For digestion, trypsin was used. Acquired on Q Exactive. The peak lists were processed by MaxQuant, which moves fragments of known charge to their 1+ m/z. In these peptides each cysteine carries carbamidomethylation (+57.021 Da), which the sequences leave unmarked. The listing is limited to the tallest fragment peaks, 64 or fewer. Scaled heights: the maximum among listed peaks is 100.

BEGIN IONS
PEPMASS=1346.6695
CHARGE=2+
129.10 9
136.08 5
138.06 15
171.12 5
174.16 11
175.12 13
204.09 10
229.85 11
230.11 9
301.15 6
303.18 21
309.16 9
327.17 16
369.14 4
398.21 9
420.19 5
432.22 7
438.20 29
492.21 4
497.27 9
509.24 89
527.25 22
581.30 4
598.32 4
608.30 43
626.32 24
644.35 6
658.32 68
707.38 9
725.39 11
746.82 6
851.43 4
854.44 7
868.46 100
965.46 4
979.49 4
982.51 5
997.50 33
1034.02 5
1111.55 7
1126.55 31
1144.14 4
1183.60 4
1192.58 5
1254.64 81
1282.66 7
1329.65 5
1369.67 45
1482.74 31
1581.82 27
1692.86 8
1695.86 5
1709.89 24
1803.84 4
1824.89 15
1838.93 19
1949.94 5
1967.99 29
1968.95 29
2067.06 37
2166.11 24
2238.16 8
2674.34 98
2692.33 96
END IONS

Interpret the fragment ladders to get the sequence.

The neutral mass of the precursor (m/z 1346.6695, 2+) is 2691.324 Da.

y ions in order from the C-terminus, measured from water plus a proton (19.018):
y1 175.12: +156.10 = R
y2 303.18: +128.06 = Q
y3 432.22: +129.04 = E
y5 658.32: +226.10 = tentatively E + P, order unknown
y7 868.46: +210.14 = tentatively L/I + P, order unknown
y8 997.50: +129.04 = E
y9 1126.55: +129.05 = E
y10 1254.64: +128.09 = K
y11 1369.67: +115.03 = D
y12 1482.74: +113.07 = L/I
y13 1581.82: +99.08 = V
y14 1709.89: +128.07 = Q
y15 1838.93: +129.04 = E
y16 1967.99: +129.06 = E
y17 2067.06: +99.07 = V
y18 2166.11: +99.05 = V
From the final y ion to the full peptide (MH+): 526.22 = an unassigned stretch

b series | from N-terminus | start H+ (1.007):
b? 527.25: +526.24 = an unassigned stretch
b? 626.32: +99.07 = V
b? 725.39: +99.07 = V
b? 854.44: +129.05 = E
b? 1111.55: +257.11 = tentatively A + W, or E + Q, order unknown
b? 1695.86: +584.31 = an unassigned stretch
b? 1824.89: +129.03 = E

The steps fix [gap 526.24]VVEEQVLDKEE[gap 210.14][gap 226.10]EQR, where a mass stands for residues that they leave open. L = Leu or Ile.

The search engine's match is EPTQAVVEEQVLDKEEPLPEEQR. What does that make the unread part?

526.24 Da is EPTQA, whose residues add up to 526.239.
210.14 Da is PL, whose residues add up to 210.137.
226.10 Da is PE, whose residues add up to 226.095.
The peptide's calculated mass is 2691.324 Da.

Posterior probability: 0.99
Fragment assignments: 171.12 internal AV; 175.12 y1; 230.11 internal TQ; 301.15 internal TQA; 303.18 y2; 309.16 internal PTQ-H2O; 327.17 internal PTQ; 398.21 internal PTQA; 432.22 y3; 438.20 b4-H2O; 497.27 internal PTQAV; 509.24 b5-H2O; 527.25 b5; 598.32 a6; 608.30 b6-H2O; 626.32 b6; 658.32 y5; 707.38 b7-H2O; 725.39 b7; 851.43 y7-NH3; 854.44 b8; 868.46 y7; 965.46 b9-H2O; 979.49 y8-H2O; 997.50 y8; 1034.02 y17++; 1111.55 b10; 1126.55 y9; 1192.58 b11-H2O; 1254.64 y10; 1369.67 y11; 1482.74 y12; 1581.82 y13; 1692.86 y14-NH3; 1695.86 b15; 1709.89 y14; 1824.89 b16; 1838.93 y15; 1949.94 y16-H2O; 1967.99 y16; 2067.06 y17; 2166.11 y18